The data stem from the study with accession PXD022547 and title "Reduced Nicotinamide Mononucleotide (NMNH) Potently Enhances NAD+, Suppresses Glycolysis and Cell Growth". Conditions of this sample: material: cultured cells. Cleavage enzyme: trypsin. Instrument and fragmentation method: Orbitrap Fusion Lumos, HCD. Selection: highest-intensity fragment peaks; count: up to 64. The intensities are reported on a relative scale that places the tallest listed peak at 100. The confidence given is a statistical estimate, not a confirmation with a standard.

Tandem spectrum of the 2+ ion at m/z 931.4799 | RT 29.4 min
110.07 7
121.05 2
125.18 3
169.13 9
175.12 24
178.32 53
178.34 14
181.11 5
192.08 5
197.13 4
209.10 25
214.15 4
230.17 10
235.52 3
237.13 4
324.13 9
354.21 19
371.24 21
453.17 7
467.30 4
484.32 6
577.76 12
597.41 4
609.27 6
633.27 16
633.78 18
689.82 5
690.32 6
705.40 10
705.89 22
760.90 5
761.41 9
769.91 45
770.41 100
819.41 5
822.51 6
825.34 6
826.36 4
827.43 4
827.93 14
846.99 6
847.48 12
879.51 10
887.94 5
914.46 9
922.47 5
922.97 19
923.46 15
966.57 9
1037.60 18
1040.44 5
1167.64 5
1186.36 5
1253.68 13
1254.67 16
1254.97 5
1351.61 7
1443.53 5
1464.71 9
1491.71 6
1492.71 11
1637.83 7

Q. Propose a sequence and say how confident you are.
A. AHDERSEASGPQLLPVR (very high)

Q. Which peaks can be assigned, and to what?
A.
110.07  imm H
169.13  internal PV-CO
175.12  y1
181.11  a2
197.13  internal PV
209.10  b2
324.13  b3
354.21  y3-NH3
371.24  y3
453.17  b4
467.30  y4-NH3
484.32  y4
597.41  y5
609.27  b5
633.27  b12²⁺
633.78  b12²⁺ M+1
689.82  b13²⁺
690.32  b13²⁺ M+1
705.40  y13²⁺
760.90  y14-H2O²⁺
761.41  y14-NH3²⁺
769.91  y14²⁺
822.51  y7
825.34  b7
827.43  y15²⁺
922.47  parent-H2O²⁺
922.97  parent-NH3²⁺
966.57  y9
1037.60  y10
1040.44  b10
1253.68  y12
1491.71  b14

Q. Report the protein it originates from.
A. NAD kinase 2, mitochondrial (NADK2, Q4G0N4), residues 257 to 273.

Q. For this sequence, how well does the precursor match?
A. The error is +0.5 ppm relative to the theoretical m/z of 931.4794.